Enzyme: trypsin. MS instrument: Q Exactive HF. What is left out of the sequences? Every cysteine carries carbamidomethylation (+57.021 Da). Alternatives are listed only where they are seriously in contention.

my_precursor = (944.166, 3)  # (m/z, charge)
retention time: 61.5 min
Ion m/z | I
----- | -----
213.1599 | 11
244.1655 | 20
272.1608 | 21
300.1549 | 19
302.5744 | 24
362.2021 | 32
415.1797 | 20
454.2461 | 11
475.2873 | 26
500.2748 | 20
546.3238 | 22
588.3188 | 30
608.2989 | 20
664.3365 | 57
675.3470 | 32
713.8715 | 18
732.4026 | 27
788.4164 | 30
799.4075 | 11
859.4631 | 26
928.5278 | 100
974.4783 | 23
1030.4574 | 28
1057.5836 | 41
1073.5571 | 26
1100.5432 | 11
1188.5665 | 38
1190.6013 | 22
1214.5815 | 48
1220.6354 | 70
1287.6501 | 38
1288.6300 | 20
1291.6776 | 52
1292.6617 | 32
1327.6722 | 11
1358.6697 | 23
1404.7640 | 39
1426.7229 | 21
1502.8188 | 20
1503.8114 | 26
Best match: AIADRVTNWSNVVIAYEPVWAIGTGK
P(correct): 90%
Modified residues: none | Theoretical neutral mass: 2829.4814 Da | Bond coverage: 10 of 25 | Order not fixed by the main ion series: A1-V12, P18-V19, G23-K26
Fragment matches:
  928.5278 y9
  1220.6354 y11
  664.3365 b12++
  1291.6776 y12
  1057.5836 y10
  1404.7640 y13
  362.2021 y4
  732.4026 y7
  1503.8114 y14
  475.2873 y5
  546.3238 y6
  1426.7229 b13
  272.1608 internal-IGT
  300.1549 internal-IAD
  713.8715 b13++
  454.2461 internal-PVWA
  1327.6722 b12
  213.1599 internal-VI